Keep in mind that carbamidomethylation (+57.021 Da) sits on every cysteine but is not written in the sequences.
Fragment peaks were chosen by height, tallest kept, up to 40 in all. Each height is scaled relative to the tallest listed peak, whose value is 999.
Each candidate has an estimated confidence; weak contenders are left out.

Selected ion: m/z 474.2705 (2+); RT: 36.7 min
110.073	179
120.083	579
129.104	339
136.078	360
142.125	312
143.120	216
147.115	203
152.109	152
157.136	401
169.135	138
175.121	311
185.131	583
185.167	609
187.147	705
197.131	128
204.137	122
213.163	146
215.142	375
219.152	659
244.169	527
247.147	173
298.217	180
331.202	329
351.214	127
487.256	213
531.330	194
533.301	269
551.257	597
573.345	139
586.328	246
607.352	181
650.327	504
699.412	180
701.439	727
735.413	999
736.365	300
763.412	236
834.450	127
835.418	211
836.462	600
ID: LAIVGEM(+15.99)AK
Posterior probability: 99%
Mass error: +11.3 ppm | Bonds covered: 5 of 8 | Observed mass: 946.526 Da
Identified fragments:
y1: 147.115
y5: 551.257
y6: 650.327
y7: 763.412
y8: 834.450
b2: 185.131
b3: 298.217
y1-H2O: 129.104
y5-CH4SO: 487.256
y6-CH4SO: 586.328
y7-CH4SO: 699.412
a2: 157.136

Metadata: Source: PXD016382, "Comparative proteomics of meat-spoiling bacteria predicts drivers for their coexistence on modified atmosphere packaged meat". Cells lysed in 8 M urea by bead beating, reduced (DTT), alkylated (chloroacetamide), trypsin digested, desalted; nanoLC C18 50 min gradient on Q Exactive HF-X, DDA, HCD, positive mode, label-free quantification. Sample conditions: material: bacterial cells; medium: meat simulation medium; time: exponential growth phase. The sample was digested using trypsin. Acquisition: HCD on Q Exactive HF-X.